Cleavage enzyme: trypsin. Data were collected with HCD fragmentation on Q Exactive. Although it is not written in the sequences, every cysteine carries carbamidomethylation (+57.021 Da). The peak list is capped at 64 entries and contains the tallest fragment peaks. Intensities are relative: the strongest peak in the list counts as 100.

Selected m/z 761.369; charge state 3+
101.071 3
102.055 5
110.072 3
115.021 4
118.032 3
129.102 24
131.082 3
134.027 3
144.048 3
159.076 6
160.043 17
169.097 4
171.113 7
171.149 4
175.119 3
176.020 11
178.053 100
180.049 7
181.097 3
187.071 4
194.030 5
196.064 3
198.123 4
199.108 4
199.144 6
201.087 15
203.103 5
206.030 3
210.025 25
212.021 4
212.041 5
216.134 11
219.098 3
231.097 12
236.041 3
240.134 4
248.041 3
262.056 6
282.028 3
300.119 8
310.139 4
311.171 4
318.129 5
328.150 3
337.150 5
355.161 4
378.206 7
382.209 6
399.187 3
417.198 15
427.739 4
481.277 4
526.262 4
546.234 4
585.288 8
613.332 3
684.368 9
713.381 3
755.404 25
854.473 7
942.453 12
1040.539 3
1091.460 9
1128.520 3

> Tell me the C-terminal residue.
A = alanine.

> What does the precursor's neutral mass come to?
It comes to 2281.085 Da, via (m/z − 1.00728) × 3.

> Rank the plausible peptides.
SASKPAAAAVADNGEGGDKPAPTEA
Confidence: 0.99

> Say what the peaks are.
755.40: b9+
201.09: y2-H2O+
417.20: y4+
942.45: y10+
684.37: b8+
585.29: y6+
854.47: b10+
378.21: b9++
159.08: b2+
382.21: internal PAAAA
102.06: immonium E
481.28: internal PAAAAV
240.13: internal PAA
311.17: internal PAAA
427.74: b10++
310.14: internal PTE-H2O
1040.54: b12+
328.15: internal PTE
399.19: y4-H2O+
219.10: y2+
131.08: a2+
613.33: b7+
713.38: y7+
1128.52: y12+